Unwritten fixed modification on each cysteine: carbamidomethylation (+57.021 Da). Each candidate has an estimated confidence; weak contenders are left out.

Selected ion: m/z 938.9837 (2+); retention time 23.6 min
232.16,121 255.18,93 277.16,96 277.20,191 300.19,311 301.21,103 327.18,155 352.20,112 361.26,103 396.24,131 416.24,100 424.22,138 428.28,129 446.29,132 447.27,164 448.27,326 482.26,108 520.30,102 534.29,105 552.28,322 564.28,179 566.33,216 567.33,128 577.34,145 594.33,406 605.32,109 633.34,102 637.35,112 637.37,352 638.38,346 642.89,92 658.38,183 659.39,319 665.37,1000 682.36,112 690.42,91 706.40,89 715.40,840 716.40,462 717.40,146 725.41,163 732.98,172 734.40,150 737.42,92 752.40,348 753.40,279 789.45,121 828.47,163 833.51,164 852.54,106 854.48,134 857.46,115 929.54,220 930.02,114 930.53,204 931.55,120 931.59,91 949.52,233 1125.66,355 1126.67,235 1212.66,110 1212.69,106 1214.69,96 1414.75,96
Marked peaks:
  446.29 y4
  658.38 y6
  715.40 y7
  828.47 y8
  929.54 y9
  1125.66 y11
  1212.66 y12
  789.45 y15^2
  300.19 b3
  447.27 b4
  594.33 b5
  665.37 b6
  752.40 b7
  428.28 y4-H2O
  734.40 b7-H2O
  566.33 a5
  637.37 a6
  930.02 precursor-H2O^2
  716.40 y7 13C
  1126.67 y11 13C
Likeliest peptide: GIEFFASPVTLGPDGIEK [secure]
Theoretical neutral mass: 1875.9618 Da | Explained intensity: 48% | Cleavages seen: 10 of 17 | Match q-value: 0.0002 | Protein: Malate dehydrogenase, mitochondrial (MDH1, P17505) | Residues: 281-298 | Species: Saccharomyces cerevisiae | Neutral mass: 1875.953 Da | Peptide ends: one end was not made by the enzyme | Residues whose order the peaks leave open: G1-E3, P8-V9, P13-D14, G15-K18

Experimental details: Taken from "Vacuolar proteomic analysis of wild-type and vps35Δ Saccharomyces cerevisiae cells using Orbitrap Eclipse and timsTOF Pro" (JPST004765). Source species: Saccharomyces cerevisiae. Sample conditions: strain: BY4741; material: isolated vacuoles; genotype: wild type; time: stationary phase. Enzymatic digestion was performed using trypsin. Low-resolution MS/MS; allow 0.5 m/z on fragment masses.